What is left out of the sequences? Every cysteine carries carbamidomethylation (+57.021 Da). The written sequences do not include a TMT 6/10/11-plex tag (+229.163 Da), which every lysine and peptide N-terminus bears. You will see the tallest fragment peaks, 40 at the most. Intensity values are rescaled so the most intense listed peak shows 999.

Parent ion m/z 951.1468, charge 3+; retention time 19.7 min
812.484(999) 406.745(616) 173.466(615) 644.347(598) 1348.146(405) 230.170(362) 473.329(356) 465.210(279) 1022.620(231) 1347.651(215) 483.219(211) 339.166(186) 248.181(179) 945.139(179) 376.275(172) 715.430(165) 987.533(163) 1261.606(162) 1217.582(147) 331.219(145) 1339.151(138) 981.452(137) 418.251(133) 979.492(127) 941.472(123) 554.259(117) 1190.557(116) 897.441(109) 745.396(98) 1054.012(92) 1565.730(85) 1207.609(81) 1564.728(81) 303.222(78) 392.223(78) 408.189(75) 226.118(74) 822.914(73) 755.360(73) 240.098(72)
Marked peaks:
230.170	intact tag
303.222	a_1
331.219	b_1
376.275	y_1
418.251	b_2
473.329	y_2
644.347	y_10^2
745.396	b_5
822.914	y_13^2
945.139	precursor-18^3
979.492	b_7
987.533	y_7
1054.012	y_17^2
1207.609	b_9
1217.582	y_20^2
1564.728	b_12
1565.730	b_12 isotope
Peptide call: TSPTESFVENQDGSRPSSENPK (90%)
Formula: C114[13C]8H193N31[15N]2O45; Monoisotopic mass: 2850.4037 Da; Precursor error: +5.2 ppm; Explained intensity: 36%; Protein match: GPI-anchored cell surface glycoprotein (CTHT_0026630, G0S6L4); Taxon: Chaetomium thermophilum; Residues the ladder does not order: P3-E5, S6-F7, V8-E9, N10-D12, G13-R15, P16-N20

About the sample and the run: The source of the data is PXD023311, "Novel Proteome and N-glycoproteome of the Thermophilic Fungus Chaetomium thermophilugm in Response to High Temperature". Sample from Thermochaetoides thermophila. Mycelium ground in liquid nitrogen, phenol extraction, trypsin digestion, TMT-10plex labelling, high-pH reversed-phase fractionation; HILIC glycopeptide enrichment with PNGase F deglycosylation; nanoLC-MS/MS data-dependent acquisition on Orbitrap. Recorded for this sample: strain: CGMCC 3.17990; material: mycelium; medium: CCM medium; time: 3 days growth; temperature: 30, 50 and 55 °C mixed in one TMT set; fraction: 2. Digestion protease: trypsin. Note that the data were acquired on Q Exactive Plus with HCD fragmentation.